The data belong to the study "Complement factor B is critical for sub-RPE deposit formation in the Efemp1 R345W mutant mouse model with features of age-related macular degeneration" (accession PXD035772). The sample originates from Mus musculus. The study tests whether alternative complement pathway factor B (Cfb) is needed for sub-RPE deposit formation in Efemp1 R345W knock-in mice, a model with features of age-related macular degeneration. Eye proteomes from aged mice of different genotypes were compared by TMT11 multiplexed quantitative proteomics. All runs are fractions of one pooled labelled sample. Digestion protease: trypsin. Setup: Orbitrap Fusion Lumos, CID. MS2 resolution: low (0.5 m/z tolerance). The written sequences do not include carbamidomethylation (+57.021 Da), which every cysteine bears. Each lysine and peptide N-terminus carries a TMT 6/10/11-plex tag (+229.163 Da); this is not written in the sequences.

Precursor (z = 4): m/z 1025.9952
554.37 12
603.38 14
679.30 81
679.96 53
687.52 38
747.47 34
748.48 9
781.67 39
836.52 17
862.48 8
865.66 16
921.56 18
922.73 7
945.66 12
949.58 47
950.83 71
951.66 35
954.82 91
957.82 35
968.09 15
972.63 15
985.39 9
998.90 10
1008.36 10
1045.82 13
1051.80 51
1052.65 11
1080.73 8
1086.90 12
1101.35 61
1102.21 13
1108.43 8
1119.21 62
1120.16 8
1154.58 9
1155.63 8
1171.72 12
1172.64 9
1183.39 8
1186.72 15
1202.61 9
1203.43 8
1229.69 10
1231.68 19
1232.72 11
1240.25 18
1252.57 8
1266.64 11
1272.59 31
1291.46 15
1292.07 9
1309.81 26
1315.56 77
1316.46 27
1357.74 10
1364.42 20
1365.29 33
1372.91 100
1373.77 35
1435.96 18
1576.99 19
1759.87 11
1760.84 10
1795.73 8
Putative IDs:
* GPP(ox)GPQGLPGQP(ox)GTAGEP(ox)GRDGNP(ox)GSDGQPGRDGSP(ox)GGK - possible, 50%
* GPP(ox)GPQGLPGQP(ox)GTAGEP(ox)GRDGNPGSDGQP(ox)GRDGSP(ox)GGK - unlikely, 5%
Observed mass: 4099.952 Da
Fragment assignments for the first candidate: 603.38 is y4+, 747.47 is y6+, 862.48 is y7+, 1357.74 is y12+, 679.30 is y12++, 865.66 is y16++, 1008.36 is y19++, 1086.90 is y20++, 1171.72 is y22++, 781.67 is y22+++, 1435.96 is y28++, 957.82 is y28+++, 1576.99 is y31++, 1051.80 is y31+++, 1108.43 is y33+++, 1183.39 is y35+++, 1202.61 is y36+++, 1240.25 is y37+++, 1272.59 is y38+++, 554.37 is b4+, 836.52 is b7+, 949.58 is b8+, 1231.68 is b11+, 1759.87 is b17+, 1101.35 is b21++, 1186.72 is b23++, 1315.56 is b26++, 1372.91 is b27++, 1080.73 is b32+++, 1119.21 is b33+++, 1154.58 is y10-H2O+, 921.56 is a8+, 748.48 is y6+ 13C, 1232.72 is b11+ 13C, 1760.84 is b17+ 13C